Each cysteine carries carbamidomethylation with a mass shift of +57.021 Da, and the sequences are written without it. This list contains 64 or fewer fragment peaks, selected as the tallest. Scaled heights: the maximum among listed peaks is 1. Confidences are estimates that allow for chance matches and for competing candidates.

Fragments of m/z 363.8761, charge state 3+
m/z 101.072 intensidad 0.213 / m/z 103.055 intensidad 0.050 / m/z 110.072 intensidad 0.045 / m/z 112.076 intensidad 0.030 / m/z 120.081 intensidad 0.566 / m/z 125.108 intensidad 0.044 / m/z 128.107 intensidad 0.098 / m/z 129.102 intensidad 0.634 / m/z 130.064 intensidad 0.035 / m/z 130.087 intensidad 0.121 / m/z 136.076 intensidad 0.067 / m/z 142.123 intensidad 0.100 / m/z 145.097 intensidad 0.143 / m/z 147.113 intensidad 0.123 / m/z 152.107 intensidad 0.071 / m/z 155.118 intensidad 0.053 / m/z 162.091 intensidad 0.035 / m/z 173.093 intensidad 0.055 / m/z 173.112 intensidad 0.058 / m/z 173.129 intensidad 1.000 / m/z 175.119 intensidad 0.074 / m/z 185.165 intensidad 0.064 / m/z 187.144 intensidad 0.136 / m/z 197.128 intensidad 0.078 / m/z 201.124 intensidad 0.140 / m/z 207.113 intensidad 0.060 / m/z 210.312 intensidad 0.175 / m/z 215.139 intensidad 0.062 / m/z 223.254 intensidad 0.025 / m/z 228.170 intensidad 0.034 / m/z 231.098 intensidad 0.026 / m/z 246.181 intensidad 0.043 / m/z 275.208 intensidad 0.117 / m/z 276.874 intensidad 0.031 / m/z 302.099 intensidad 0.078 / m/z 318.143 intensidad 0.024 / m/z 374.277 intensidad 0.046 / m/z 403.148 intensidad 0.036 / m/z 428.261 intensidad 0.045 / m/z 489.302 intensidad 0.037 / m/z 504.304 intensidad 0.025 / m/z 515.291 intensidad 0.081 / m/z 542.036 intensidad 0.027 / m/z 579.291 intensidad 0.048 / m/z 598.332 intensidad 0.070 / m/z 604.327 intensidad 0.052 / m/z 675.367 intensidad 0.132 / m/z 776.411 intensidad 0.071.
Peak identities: 129.102 = y1-H2O; 130.087 = y1-NH3; 147.113 = y1; 173.129 = a2; 201.124 = b2; 275.208 = y2; 302.099 = ADD internal; 374.277 = y3; 403.148 = TADD internal; 489.302 = y4; 604.327 = y5; 675.367 = y6; 776.411 = y7
Peptide: TVLTADDVKK (secure, 99%)
Mods: none
Theoretical neutral mass: 1088.6077 Da
Mass error: -1.2 ppm
Intensity explained: 48%
Cleavages seen: 8 of 9
Residues whose order the peaks leave open: T1-V2

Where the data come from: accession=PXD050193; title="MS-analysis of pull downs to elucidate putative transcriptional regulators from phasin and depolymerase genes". Species sampled: Cupriavidus necator H16. Recorded for this sample: strain: Re2058/pCB113 (derived from H16); material: promoter pull-down eluate from crude protein extract; medium: mineral salts medium with canola oil and urea; treatment: promoter DNA pull-down. Protease for the digest: trypsin. The data come from Q Exactive HF. Multiply charged fragments may be listed at their singly charged m/z, since the data were charge-deconvoluted.